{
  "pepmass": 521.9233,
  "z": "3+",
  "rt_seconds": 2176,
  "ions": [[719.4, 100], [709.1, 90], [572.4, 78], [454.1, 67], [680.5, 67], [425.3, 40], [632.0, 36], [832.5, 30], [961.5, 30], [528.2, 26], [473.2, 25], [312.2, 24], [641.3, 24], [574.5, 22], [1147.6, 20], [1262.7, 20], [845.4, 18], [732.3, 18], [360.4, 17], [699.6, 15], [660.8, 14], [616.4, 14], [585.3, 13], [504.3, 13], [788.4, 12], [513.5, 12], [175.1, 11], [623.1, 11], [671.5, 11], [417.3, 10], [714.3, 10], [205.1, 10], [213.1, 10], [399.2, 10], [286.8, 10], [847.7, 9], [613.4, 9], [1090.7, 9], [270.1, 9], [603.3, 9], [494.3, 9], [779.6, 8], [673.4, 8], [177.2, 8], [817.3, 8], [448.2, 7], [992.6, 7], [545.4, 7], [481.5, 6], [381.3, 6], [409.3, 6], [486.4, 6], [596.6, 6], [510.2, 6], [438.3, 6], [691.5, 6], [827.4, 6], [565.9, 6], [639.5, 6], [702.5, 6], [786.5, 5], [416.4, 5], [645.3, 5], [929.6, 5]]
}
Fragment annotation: 175.1 -> y1; 312.2 -> y2; 425.3 -> y3; 213.1 -> y3++; 572.4 -> y4; 286.8 -> y4++; 719.4 -> y5; 360.4 -> y5++; 832.5 -> y6; 961.5 -> y7; 481.5 -> y7++; 1090.7 -> y8; 1147.6 -> y9; 574.5 -> y9++; 1262.7 -> y10; 632.0 -> y10++; 680.5 -> y11++; 454.1 -> y11+++; 709.1 -> y12++; 205.1 -> b2; 417.3 -> b4; 603.3 -> b6; 732.3 -> b7; 845.4 -> b8; 992.6 -> b9; 702.5 -> y5-NH3; 671.5 -> y11-H2O++; 399.2 -> b4-H2O; 585.3 -> b6-H2O; 714.3 -> b7-H2O; 827.4 -> b8-H2O; 177.2 -> a2
Peptide call: FGPDGEEIFFLHR
Confidence: firm
Modified residues: none; Elemental formula: C74H102N18O20; Precursor error: -2.4 ppm; Share of listed intensity explained: 72%; Backbone bonds with an ion: 12 of 12; Measured neutral mass: 1562.748 Da

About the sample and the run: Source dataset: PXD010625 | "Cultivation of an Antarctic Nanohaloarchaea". The sample: run type: fraction series; organism: Candidatus Nanohaloarchaeum antarcticus with Halorubrum lacusprofundi (enrichment co-culture); material: cells (whole cell protein extract); extract: SDS-PAGE gel slice, in-gel trypsin digest; fraction: gel slice below 52 kDa. Peptides were generated by digestion with trypsin. Mass spectrometer used: Orbitrap Fusion Lumos. Fragments were measured at unit resolution, so match them within 0.5 m/z.